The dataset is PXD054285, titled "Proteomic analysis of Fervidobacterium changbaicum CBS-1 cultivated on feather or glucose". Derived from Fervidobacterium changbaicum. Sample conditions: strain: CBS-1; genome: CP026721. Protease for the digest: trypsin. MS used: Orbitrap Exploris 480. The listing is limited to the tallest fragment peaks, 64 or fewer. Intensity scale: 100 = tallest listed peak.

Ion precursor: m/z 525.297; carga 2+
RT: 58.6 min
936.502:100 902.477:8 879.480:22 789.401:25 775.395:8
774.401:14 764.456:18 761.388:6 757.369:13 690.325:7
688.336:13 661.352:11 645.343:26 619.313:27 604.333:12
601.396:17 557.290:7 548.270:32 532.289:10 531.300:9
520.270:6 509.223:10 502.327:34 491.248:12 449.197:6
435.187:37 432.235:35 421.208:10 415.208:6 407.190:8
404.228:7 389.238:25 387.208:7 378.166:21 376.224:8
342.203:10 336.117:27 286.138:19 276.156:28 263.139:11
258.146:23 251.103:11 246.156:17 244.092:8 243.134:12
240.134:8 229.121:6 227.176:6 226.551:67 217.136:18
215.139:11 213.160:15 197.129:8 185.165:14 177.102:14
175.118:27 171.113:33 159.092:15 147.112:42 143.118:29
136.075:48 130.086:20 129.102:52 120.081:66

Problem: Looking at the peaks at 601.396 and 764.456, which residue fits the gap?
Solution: The match is tyrosine (Y): gap 163.060, residue mass 163.063.

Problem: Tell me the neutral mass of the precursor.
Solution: It is 1048.579 Da, since (m/z − 1.00728) × 2 gives that value.

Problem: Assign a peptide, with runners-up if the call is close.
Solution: IGDYVLIEK (99%)

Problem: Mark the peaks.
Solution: 129.102 = y1-H2O; 130.086 = y1-NH3; 136.075 = Imm-Y; 143.118 = a2; 147.112 = y1; 171.113 = b2; 258.146 = a3; 276.156 = y2; 286.138 = b3; 336.117 = int(GDY); 376.224 = int(YVL); 378.166 = int(DYV); 389.238 = y3; 421.208 = a4; 435.187 = int(GDYV); 449.197 = b4; 491.248 = int(DYVL); 502.327 = y4; 548.270 = b5; 601.396 = y5; 661.352 = b6; 764.456 = y6; 879.480 = y7; 936.502 = y8
Further peaks fit a co-eluting peptide: MLKEEGIENVWAR (3+), giving 175.118 = y1; 246.156 = y2; 432.235 = y3; 531.300 = y4; 645.343 = y5; 688.336 = b6